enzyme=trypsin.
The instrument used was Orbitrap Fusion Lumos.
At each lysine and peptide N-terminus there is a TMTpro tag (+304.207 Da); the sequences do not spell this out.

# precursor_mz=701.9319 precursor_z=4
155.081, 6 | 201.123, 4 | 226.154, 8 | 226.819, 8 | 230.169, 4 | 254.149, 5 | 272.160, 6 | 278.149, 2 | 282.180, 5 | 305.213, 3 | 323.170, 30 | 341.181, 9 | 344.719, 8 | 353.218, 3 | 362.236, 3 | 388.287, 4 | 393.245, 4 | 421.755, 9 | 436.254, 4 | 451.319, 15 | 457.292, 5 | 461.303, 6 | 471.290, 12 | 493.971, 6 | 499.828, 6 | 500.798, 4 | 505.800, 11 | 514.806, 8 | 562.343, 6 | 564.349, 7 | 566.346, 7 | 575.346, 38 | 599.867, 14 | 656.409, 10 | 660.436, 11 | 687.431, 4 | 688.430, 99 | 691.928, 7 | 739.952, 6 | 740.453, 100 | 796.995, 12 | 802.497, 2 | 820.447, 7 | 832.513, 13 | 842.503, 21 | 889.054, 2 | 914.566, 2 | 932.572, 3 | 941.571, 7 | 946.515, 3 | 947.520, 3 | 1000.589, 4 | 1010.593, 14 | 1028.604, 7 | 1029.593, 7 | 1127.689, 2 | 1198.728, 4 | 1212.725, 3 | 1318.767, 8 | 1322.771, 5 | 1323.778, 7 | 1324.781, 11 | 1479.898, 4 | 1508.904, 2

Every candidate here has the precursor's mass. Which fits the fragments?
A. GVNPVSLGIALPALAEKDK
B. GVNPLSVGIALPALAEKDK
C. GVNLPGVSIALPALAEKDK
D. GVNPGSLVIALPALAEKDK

Candidate C.

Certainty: 0.99
Explained peaks:
740.453 y8++
688.430 b4+
575.346 b3+
842.503 b6+
451.319 y1+
1010.593 b8-H2O+
599.867 y5++
832.513 y10++
796.995 y9++
660.436 a4+
656.409 y6++
341.181 internal PGVS
564.349 y4++
941.571 b7+
691.928 y7++
1028.604 b8+
566.346 y2+
499.828 y3++
272.160 internal SIA
155.081 internal PG
461.303 b2+
493.971 y8+++
254.149 internal PGV
282.180 internal ALP
1479.898 y8+
1198.728 y5+
201.123 internal SI
353.218 internal ALPA
932.572 y12++
305.213 tag ion
1212.725 b10+
362.236 b1+
914.566 internal PALAEK
889.054 y11++
1127.689 y4+